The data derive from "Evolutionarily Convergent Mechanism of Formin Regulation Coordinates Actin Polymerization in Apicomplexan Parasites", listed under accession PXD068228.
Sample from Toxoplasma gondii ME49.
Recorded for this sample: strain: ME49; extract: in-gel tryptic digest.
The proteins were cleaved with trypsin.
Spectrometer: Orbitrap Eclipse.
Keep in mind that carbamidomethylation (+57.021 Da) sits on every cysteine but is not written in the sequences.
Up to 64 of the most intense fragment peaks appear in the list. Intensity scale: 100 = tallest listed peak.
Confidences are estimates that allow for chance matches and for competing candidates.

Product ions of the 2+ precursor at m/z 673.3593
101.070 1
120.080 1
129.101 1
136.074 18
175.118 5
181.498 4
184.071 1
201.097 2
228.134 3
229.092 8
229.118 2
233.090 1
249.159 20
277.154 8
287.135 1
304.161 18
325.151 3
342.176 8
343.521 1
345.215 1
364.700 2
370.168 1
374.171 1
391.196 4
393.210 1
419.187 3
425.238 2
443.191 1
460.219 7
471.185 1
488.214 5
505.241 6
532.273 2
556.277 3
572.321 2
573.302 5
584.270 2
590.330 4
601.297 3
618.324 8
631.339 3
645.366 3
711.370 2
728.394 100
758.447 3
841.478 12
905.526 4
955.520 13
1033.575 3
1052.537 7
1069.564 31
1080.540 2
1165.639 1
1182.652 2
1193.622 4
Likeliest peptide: YLNNLPVLDER (0.99)
Modifications: none
Precursor error: +0.2 ppm
Matched intensity: 84%
Cleavages seen: 10 of 10
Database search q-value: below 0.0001
Protein: Serine/threonine-protein kinase WNG1 (ROP35, A0A7J6K7Y0)
Location: 338-348
Observed mass: 1344.704 Da
Fragment annotation: Y immonium 136.074 | y1 175.118 | int. NN-28 201.097 | int. LN 228.134 | int. NN 229.092 | int. LD 229.118 | a2 249.159 | b2 277.154 | y2-17 287.135 | y2 304.161 | int. LNN 342.176 | y6^2 364.700 | b3-17 374.171 | b3 391.196 | y3 419.187 | int. PVLD 425.238 | b4-17 488.214 | b4 505.241 | y4 532.273 | a5 590.330 | b5-17 601.297 | b5 618.324 | y5 631.339 | y6-17 711.370 | y6 728.394 | y7 841.478 | y8 955.520 | y9-17 1052.537 | y9 1069.564 | y10 1182.652